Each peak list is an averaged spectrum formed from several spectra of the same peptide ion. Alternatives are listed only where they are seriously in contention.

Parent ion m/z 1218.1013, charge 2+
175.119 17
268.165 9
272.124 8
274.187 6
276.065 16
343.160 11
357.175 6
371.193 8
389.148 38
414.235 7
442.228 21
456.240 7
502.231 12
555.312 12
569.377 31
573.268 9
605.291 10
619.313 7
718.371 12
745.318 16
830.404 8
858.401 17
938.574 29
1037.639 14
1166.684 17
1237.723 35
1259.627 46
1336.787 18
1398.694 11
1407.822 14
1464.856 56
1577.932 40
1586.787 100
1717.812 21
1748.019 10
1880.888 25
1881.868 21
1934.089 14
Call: GDVVAIYMPMVPEAAVAMLAC[Carbamidomethyl]AR [good, 90%]
Elemental formula: C106H175N27O30S4
Share of listed intensity explained: 39%
Bond coverage: 8 of 22
Protein: Acetyl-coenzyme A synthetase (acs, P27550)
Position in protein: 132-154
Stretches of unproven order: G1-V3, P9-V11, P12-A22
Annotated peaks: 175.119 y1; 272.124 b3; 371.193 b4; 414.235 a5; 442.228 b5; 555.312 b6; 718.371 b7; 1259.627 y12; 1586.787 y15; 1717.812 y16; 1880.888 y17; 1881.868 y17 M+1

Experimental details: The specimen is from Escherichia coli. The data were collected using HCD fragmentation.